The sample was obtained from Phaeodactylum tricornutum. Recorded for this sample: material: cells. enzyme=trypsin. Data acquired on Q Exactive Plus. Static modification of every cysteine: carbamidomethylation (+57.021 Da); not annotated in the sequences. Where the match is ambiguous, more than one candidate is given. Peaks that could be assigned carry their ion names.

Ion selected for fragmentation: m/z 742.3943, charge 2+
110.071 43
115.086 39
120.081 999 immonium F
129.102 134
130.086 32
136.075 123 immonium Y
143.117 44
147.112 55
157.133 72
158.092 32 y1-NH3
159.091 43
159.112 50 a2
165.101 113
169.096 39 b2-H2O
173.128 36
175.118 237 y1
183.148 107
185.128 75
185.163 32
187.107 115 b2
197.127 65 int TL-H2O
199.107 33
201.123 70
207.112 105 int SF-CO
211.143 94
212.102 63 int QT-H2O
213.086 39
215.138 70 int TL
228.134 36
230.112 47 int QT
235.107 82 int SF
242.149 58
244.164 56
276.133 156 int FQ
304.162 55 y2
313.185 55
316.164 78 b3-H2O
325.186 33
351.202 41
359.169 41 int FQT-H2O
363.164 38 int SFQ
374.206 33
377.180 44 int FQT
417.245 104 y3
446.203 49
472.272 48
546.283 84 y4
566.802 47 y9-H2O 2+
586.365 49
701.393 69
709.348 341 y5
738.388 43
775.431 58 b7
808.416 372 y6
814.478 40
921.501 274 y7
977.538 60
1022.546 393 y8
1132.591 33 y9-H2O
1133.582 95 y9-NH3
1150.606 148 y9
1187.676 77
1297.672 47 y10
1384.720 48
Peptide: VSFQTLVYELER
Confidence: 0.99
PTMs: none
Chemical formula: C68H106N16O21
Calculated mass: 1482.7718 Da
Precursor mass error: +1.5 ppm
Matched intensity: 70%
Cleavages seen: 10 of 11
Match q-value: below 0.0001
Protein's organism: Phaeodactylum tricornutum
Neutral mass: 1482.774 Da